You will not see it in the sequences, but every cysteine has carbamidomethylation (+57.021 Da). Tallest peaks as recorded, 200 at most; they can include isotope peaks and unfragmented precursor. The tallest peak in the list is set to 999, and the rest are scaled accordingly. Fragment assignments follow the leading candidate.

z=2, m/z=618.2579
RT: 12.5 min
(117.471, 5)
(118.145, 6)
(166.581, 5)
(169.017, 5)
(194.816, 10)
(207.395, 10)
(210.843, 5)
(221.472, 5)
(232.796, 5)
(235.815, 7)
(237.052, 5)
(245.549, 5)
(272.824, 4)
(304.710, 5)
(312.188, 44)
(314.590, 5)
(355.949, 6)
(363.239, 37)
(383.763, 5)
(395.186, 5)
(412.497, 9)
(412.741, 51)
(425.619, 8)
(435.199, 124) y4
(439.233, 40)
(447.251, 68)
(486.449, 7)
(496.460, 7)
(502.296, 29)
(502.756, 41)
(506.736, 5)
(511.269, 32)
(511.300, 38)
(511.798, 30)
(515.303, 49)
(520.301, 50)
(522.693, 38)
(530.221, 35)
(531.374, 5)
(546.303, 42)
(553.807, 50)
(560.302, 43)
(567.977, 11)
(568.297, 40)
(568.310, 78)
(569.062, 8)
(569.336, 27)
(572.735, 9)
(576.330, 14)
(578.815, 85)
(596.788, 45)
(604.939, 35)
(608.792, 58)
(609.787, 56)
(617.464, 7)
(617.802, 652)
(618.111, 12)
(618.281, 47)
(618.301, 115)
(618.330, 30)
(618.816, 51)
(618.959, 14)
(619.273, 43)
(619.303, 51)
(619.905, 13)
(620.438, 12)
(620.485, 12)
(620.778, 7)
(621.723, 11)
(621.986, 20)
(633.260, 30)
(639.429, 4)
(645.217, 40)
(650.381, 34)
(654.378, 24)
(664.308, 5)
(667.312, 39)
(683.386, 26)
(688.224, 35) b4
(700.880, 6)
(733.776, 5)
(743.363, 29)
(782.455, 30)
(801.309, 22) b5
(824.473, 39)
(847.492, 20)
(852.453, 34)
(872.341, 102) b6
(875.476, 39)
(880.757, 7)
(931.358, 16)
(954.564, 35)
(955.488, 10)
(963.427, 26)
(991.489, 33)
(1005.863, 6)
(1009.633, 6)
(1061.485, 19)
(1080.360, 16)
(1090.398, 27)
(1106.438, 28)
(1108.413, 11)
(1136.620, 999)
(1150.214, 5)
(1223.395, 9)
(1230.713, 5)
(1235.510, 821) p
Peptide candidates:
  RY[Phospho]QCLACGK (90%)
PTMs: phosphorylation on Y2; Formula: C47H79N16O17PS2; Precursor mass error: +2.0 ppm; Matched intensity: 21%; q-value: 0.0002; Protein match: Transcriptional regulator Kaiso (ZBTB33, Q86T24); Location: 549-557; Protein's organism: Homo sapiens; Neutral mass: 1234.501 Da

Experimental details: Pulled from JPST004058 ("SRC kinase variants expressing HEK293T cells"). Species sampled: Homo sapiens. HEK293T cells expressing GFP-fused SRC kinase domain variants were compared with GFP-only control cells. Phosphopeptides were enriched and analysed by phosphoproteomics to study the effects of the variants. Sample details: strain: HEK293T; material: cell lysate; extract: TiO2 phosphopeptide enrichment. The enzyme used for digestion was trypsin.